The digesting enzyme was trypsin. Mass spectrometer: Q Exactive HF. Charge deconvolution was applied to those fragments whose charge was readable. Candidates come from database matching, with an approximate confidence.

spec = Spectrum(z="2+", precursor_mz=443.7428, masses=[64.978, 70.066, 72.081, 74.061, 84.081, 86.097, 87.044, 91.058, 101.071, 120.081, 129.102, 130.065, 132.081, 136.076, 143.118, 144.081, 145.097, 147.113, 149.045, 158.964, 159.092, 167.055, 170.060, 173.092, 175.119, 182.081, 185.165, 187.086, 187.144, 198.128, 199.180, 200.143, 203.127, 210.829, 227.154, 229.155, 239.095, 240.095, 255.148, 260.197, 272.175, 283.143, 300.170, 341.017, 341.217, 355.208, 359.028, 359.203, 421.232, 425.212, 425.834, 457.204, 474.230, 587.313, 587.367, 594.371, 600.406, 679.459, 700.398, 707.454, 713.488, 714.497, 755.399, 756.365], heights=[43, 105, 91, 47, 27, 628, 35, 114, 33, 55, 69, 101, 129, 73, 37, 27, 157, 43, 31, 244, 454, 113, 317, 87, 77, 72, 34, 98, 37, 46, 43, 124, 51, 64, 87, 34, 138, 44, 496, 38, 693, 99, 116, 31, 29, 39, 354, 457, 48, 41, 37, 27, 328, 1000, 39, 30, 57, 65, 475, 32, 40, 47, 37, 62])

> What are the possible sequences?
WLIDSPR
Est. probability: 0.99

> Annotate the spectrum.
Imm-P (70.066), Imm-L/I (86.097), Imm-W (159.092), y1 (175.119), y2-NH3 (255.148), b2 (300.170), y3 (359.203), y4-NH3 (457.204), y4 (474.230), y5 (587.313), y6 (700.398)

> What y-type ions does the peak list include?
y1, y3, y4, y5 and y6.

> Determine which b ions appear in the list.
b2.

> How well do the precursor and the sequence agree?
The calculated m/z comes out at 443.7427, for an error of +0.2 ppm.

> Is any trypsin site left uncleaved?
Missed sites: 0.